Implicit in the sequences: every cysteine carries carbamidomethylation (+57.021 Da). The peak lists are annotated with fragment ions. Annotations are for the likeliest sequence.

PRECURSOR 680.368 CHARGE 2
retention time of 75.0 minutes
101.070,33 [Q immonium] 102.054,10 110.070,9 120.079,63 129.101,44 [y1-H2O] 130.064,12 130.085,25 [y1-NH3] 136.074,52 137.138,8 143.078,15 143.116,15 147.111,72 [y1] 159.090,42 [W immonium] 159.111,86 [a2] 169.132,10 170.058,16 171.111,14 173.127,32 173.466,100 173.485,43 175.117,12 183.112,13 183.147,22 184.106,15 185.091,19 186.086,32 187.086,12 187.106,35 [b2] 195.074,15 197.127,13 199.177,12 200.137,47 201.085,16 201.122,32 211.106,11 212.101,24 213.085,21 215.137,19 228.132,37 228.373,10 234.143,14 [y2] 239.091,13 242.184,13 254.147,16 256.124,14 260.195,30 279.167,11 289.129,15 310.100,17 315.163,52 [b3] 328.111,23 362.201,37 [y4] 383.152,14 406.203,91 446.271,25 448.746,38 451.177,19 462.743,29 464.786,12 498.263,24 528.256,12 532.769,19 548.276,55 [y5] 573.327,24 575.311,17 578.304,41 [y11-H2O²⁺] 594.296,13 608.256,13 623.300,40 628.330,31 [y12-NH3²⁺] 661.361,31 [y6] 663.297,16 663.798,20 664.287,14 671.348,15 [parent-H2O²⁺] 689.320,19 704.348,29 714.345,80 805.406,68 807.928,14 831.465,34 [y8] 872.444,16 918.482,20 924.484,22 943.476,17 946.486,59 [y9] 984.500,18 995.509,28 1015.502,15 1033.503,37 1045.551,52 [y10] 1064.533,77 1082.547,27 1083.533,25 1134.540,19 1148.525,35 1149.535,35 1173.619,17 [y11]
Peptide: SVQVDGLLWGASK, 99%
Modified residues: none; Share of listed intensity explained: 28%; Observed mass: 1358.721 Da; Residues the ladder does not order: S1-V2, G6-L7, G10-A11
Probable co-eluting peptide: NPDDLTEEWLK/2 at m/z 680.33, with b2 212.101, y2 260.195, y3 446.271, y4 575.311, y6 805.406, y7 918.482

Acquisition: The biological material was derived from Labeo rohita. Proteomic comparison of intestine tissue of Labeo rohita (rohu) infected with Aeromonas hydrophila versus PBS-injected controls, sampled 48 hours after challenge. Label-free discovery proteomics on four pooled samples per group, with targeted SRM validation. Sample details: material: intestine tissue; treatment: vehicle (PBS injection); time: 48 hours post infection. enzyme=trypsin. Which instrument and fragmentation? Orbitrap Fusion and HCD.